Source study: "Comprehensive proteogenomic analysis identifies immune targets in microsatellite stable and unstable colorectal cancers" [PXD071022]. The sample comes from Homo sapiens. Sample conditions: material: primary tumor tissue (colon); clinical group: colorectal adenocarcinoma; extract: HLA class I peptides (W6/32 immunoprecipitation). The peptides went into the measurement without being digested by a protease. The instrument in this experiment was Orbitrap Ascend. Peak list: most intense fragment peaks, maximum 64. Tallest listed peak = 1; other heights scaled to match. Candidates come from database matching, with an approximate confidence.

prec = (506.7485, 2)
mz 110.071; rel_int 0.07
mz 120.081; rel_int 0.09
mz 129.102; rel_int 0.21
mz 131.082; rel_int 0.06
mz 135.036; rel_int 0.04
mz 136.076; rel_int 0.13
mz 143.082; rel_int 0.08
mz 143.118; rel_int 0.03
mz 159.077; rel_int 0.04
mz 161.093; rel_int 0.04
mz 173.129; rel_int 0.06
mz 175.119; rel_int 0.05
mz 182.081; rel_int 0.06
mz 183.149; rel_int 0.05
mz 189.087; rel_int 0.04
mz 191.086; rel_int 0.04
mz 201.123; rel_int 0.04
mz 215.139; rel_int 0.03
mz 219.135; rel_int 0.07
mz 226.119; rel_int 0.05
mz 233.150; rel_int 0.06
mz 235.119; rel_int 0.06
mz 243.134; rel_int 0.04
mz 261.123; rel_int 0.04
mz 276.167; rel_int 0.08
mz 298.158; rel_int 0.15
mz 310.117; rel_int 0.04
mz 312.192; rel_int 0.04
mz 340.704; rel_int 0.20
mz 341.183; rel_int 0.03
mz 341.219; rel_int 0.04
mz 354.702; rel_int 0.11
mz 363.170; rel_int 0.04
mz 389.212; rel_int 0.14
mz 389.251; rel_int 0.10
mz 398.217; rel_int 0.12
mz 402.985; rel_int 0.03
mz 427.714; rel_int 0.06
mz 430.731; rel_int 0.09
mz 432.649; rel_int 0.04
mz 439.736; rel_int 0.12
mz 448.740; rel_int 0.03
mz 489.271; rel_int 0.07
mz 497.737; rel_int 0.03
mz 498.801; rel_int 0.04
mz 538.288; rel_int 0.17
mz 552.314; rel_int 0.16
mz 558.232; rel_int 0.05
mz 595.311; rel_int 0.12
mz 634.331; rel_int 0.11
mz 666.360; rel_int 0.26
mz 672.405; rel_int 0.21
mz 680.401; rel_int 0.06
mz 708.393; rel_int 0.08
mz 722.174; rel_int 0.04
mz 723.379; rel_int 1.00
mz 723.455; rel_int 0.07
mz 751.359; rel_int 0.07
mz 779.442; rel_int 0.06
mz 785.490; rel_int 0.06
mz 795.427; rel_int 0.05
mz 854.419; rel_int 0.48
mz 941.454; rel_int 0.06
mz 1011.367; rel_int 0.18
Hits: {"ASMGNYITR": "99%"}
Mods: none
Calculated mass: 1011.4808 Da
Precursor mass error: +1.7 ppm
Protein match: Protein unc-93 homolog B1 (UNC93B1, Q9H1C4)
Matched peaks:
131.082  a2
136.076  imm Y
159.077  b2
175.119  y1
276.167  y2
389.251  y3
427.714  y7(2+)
552.314  y4
666.360  y5
723.379  y6
854.419  y7
941.454  y8